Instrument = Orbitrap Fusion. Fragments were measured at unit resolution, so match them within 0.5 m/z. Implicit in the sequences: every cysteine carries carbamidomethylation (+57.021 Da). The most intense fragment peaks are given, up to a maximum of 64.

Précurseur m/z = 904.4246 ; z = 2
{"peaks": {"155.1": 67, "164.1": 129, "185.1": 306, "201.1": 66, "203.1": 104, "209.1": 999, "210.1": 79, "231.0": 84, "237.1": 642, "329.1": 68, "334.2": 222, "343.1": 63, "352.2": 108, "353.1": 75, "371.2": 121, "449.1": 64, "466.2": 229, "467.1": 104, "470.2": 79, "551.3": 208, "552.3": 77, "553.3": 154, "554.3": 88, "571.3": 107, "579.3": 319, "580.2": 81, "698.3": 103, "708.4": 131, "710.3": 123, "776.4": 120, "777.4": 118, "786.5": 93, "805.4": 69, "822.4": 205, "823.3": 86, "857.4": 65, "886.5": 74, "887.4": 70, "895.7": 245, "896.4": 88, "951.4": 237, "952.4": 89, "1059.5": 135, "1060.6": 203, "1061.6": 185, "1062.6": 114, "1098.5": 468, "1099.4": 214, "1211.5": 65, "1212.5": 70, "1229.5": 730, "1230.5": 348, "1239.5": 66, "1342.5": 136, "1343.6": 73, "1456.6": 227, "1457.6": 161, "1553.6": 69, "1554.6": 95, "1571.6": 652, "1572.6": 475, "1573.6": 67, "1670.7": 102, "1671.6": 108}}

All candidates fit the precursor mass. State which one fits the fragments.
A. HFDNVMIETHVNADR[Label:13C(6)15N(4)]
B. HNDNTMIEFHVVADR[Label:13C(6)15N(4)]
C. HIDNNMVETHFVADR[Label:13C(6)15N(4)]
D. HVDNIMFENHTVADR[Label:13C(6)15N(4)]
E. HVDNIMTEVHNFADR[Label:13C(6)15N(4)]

D; HVDNIMFENHTVADR[Label:13C(6)15N(4)].

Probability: 99%
Labelled peaks:
y1	185.1
a2	209.1
b2	237.1
b3-H2O	334.2
b3	352.2
y3	371.2
b4-NH3	449.1
b4	466.2
y4	470.2
a5	551.3
y5-H2O	553.3
y5	571.3
b5	579.3
b5 iso1	580.2
y6	708.4
b6	710.3
y13 2+	786.5
y7-NH3	805.4
y7	822.4
y7 iso1	823.3
b7	857.4
parent-H2O 2+	895.7
parent-NH3 2+	896.4
y8	951.4
y8 iso1	952.4
y9	1098.5
y9 iso1	1099.4
y10-H2O	1211.5
y10-NH3	1212.5
y10	1229.5
y10 iso1	1230.5
y11	1342.5
y11 iso1	1343.6
y12	1456.6
y12 iso1	1457.6
y13-H2O	1553.6
y13-NH3	1554.6
y13	1571.6
y13 iso1	1572.6
y14	1670.7
y14 iso1	1671.6